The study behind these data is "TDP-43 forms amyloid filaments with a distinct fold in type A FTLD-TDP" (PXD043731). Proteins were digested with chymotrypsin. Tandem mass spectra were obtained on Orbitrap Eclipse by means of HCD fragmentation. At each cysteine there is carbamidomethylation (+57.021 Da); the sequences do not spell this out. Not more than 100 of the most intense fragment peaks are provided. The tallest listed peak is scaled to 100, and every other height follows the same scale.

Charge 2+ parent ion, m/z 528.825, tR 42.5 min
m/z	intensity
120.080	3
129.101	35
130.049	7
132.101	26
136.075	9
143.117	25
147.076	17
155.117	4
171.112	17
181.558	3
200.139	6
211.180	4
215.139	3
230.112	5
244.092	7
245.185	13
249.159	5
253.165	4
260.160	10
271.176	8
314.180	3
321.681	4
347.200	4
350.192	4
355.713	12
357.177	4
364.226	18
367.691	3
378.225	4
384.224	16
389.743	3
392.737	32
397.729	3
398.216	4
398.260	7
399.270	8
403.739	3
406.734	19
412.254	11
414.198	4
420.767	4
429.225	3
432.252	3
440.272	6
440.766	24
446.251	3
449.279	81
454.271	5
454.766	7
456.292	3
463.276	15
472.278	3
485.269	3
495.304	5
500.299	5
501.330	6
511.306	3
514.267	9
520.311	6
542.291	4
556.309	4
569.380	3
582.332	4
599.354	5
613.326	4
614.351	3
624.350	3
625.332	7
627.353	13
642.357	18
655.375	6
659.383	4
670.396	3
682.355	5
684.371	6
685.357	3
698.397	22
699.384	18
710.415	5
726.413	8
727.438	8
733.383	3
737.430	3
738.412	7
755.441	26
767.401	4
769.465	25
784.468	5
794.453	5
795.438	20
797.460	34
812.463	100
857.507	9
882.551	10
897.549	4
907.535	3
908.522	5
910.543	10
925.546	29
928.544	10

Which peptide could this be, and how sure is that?
KAAKNEIGIL
Chance of being right: 99%

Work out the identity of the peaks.
y1 (132.101); b2 (200.139); y2 (245.185); b3-H2O (253.165); b3 (271.176); int. AKN (314.180); b6(2+) (321.681); int. NEI (357.177); b7(2+) (378.225); b8-H2O(2+) (397.729); b8-NH3(2+) (398.216); b4 (399.270); b8(2+) (406.734); int. NEIG (414.198); b9-H2O(2+) (454.271); b9-NH3(2+) (454.766); b9(2+) (463.276); int. KNEI (485.269); b5-H2O (495.304); parent-NH3(2+) (520.311); b6-H2O (624.350); b6-NH3 (625.332); b6 (642.357); b7-H2O (737.430); b7-NH3 (738.412); b7 (755.441); a8 (784.468); b8-H2O (794.453); b8-NH3 (795.438); b8 (812.463); y8 (857.507); a9 (897.549); b9-H2O (907.535); b9-NH3 (908.522); b9 (925.546); y9 (928.544)

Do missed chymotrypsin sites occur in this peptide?
The peptide contains none.